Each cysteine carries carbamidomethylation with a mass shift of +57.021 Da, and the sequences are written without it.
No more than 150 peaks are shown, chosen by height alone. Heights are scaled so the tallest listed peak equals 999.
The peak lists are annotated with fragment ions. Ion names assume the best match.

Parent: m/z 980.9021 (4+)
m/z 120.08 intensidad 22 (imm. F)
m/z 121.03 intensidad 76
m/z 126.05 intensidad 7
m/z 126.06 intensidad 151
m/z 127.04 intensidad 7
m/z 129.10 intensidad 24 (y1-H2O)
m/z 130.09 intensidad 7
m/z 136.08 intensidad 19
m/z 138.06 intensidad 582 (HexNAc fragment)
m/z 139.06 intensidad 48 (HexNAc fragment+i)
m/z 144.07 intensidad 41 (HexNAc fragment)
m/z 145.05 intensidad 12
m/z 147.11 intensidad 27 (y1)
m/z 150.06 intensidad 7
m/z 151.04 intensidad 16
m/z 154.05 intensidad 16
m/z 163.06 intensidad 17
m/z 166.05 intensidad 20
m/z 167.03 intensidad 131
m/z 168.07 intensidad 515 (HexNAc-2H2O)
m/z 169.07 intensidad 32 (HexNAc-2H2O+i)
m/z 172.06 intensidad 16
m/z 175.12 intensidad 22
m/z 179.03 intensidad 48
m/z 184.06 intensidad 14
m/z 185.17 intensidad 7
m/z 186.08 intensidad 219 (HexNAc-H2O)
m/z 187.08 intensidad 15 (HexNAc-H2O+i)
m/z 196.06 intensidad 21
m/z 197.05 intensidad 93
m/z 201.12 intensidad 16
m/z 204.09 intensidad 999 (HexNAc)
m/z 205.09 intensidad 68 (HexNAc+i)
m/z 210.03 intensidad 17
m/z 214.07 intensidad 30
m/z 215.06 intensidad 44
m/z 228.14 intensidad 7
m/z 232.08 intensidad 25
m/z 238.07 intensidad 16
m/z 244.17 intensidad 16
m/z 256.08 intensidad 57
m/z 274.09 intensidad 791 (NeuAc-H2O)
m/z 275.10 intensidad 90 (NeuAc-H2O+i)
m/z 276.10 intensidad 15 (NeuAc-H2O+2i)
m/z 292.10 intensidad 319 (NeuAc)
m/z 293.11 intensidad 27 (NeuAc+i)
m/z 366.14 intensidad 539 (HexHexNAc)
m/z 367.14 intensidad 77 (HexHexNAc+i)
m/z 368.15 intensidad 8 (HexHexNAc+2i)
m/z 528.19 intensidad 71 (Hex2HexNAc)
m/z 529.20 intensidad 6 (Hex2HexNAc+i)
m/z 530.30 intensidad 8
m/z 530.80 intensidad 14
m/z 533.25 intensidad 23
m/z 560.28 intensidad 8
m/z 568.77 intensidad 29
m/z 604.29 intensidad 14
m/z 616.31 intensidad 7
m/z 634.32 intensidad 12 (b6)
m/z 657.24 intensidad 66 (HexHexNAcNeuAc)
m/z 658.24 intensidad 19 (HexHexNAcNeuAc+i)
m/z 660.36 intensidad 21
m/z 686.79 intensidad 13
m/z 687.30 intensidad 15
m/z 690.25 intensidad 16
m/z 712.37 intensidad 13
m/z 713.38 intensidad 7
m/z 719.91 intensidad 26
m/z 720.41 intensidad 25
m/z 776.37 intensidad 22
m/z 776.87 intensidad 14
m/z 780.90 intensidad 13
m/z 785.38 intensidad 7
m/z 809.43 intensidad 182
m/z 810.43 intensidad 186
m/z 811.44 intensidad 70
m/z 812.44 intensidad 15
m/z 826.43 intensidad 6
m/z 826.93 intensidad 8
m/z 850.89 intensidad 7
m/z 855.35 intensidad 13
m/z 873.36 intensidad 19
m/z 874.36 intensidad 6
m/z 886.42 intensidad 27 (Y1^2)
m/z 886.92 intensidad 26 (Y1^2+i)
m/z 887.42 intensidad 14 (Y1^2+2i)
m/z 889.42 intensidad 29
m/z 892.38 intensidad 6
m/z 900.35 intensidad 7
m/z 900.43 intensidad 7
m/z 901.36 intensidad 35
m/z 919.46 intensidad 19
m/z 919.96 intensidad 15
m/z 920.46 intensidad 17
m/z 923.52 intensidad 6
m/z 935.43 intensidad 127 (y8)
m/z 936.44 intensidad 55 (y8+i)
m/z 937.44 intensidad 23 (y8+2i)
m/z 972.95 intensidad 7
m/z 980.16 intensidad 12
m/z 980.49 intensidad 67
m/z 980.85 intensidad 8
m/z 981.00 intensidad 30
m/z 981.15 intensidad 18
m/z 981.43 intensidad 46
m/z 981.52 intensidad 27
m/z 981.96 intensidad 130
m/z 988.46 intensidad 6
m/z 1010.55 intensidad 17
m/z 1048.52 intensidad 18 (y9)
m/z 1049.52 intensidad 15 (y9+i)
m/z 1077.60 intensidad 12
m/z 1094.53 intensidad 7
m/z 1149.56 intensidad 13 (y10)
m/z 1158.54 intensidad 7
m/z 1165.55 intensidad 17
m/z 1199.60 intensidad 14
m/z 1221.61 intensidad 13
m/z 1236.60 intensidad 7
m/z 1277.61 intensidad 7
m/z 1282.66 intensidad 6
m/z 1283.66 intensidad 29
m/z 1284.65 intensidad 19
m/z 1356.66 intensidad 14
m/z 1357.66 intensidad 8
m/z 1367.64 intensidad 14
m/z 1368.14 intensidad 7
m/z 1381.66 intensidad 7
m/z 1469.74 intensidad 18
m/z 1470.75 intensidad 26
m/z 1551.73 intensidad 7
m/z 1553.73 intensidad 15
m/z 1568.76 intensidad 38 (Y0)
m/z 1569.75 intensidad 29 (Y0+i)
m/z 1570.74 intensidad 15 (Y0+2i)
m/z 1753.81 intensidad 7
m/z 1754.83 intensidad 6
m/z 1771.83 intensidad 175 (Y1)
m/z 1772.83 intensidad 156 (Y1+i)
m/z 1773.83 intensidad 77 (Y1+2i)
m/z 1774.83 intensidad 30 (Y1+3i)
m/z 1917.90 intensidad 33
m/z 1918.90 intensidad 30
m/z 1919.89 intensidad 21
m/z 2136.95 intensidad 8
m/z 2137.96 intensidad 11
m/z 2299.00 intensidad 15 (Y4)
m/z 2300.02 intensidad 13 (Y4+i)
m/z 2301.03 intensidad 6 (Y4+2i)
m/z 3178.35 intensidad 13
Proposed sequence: AFN(+2350.83)STLPTMAQMEK picked at isotope +1 (very likely, 90%)
Calculated mass: 3918.5678 Da; Share of listed intensity explained: 68%; Source protein: CD44 antigen (CD44, P16070); Protein positions: 55-68; Organism: Homo sapiens; Residues whose order the peaks leave open: A1-S4, P7-E13

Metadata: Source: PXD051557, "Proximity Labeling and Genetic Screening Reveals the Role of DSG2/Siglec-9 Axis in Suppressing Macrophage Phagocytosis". The sample material stems from Homo sapiens. Sample details: strain: A375 melanoma cell line; material: cells; extract: streptavidin enrichment of biotinylated proteins. Digestion enzyme: trypsin. MS/MS on Q Exactive, fragmentation by HCD.